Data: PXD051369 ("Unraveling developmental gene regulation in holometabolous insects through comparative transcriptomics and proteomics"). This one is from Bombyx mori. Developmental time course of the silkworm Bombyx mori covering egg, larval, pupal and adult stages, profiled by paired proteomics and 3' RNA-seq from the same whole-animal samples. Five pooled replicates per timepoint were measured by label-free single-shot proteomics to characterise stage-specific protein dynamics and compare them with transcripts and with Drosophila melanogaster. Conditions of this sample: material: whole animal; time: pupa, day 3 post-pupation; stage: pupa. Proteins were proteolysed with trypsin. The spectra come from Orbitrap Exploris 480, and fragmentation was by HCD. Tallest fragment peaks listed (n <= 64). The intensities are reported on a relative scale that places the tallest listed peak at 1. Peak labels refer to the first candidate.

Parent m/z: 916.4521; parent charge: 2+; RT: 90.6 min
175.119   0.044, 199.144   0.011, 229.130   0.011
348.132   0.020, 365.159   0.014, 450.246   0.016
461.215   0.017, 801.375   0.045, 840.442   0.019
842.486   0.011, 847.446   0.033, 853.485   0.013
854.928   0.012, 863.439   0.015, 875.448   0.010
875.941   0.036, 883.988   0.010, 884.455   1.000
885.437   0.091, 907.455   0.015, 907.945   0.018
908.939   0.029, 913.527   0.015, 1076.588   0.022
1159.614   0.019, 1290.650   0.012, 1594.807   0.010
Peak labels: {"y1 +R": 175.12, "y7": 842.49, "y8 +A": 913.53, "y9 +Y": 1076.59, "b3 +RGE[Cation:Na]": 365.16, "y2-NH3": 229.13, "y13-NH3^2": 801.38, "b3-NH3": 348.13, "b4-NH3": 461.22, "parent-CH4SO^2": 884.46, "parent-H2O^2": 907.46, "parent-NH3^2": 907.95}
Potential peptides: {"RGEIMM[Oxidation]YANQQLLAR and a sodium ion in place of a proton (+21.982 Da), position not fixed by the fragments": "long shot", "RGEIM[Oxidation]MYANQQLLAR plus a sodium ion in place of a proton (+21.982 Da), site not determined": "long shot"}
The peaks do not settle the modification site.
Precursor neutral mass: 1830.890 Da